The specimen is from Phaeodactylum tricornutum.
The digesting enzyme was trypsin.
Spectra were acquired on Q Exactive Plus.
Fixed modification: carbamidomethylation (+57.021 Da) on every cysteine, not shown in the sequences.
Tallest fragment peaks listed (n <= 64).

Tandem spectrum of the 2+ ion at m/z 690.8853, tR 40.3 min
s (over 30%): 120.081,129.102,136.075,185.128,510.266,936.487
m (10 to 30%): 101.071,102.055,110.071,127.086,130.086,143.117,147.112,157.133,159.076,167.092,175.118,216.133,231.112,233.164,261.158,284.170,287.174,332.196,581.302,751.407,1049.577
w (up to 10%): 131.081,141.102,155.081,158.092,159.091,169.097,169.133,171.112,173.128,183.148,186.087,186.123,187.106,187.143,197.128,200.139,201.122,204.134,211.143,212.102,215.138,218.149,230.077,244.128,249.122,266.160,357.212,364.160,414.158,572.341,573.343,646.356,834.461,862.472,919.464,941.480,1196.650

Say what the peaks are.
y(1) +K 147.112, y(2) +H 284.170, y(4) +PE 510.266, y(5) +A 581.302, y(7) +GI 751.407, y(9) +GQ 936.487, y(10) +L 1049.577, b(2) +AL 185.128, b(3) +F 332.196, y(1)-H2O 129.102, y(1)-NH3 130.086, y(2)-H2O 266.160, y(9)-NH3 919.464, y(12)-H2O 2+ 646.356, a(2) 157.133, AP-CO internal 141.102, LG-CO internal 143.117, GQ-CO internal 158.092, AP internal 169.097, LG internal 171.112, GQ internal 186.087, LF-CO internal 233.164, LF internal 261.158, PEH internal 364.160, imm(Q) 101.071, imm(E) 102.055, imm(H) 110.071, imm(F) 120.081

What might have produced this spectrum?
#1 ALFLGQGIAPEHK - 0.99

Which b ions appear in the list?
b2 and b3.

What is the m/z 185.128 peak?
That peak, m/z 185.128, is b(2): the first 2 residues (AL), charge 1+.

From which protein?
Uncharacterized protein (PTTT1_LOCUS47041, A0A8J9SHR0), residues 70 to 82.

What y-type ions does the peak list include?
y1, y2, y4, y5, y7, y9 and y10.